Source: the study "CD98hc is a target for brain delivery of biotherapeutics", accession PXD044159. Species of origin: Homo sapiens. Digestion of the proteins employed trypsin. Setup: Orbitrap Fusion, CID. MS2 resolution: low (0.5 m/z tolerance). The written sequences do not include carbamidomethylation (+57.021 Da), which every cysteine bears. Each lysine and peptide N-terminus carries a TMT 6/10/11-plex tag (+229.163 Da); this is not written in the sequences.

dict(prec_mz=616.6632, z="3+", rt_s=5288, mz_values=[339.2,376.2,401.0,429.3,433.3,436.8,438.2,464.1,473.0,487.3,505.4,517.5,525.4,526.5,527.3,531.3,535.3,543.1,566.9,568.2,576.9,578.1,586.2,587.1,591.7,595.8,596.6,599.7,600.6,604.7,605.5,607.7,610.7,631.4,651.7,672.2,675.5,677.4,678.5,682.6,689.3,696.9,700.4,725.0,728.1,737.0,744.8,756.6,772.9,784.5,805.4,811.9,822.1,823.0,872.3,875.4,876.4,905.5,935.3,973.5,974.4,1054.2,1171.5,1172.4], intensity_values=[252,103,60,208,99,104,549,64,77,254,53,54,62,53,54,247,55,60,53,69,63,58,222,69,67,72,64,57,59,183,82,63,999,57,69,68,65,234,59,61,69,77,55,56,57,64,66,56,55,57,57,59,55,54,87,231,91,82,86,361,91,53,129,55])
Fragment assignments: y1 +K at 376.2, y2 +G at 433.3, y4 +PF at 677.4, y4++ at 339.2, y6 +PT at 875.4, y6++ at 438.2, b4 at 672.2, b6 +EA at 872.3, b6++ at 436.8, b7 +T at 973.5, b7++ at 487.3, b9 +PT at 1171.5, b9++ at 586.2, y6-H2O++ at 429.3, precursor-H2O+++ at 610.7, y4 iso1 at 678.5, y6 iso1 at 876.4, b7 iso1 at 974.4, b9 iso1 at 1172.4
Proposed peptides: {"DPTEEATPTPFGK": 0.99}
Precursor error: -2.2 ppm; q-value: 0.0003; Source protein: Rab3 GTPase-activating protein non-catalytic subunit (RAB3GAP2, Q9H2M9); Taxon: Homo sapiens; Neutral mass: 1846.968 Da; Order taken from the database: D1-E4, E5-A6, P8-T9, P10-F11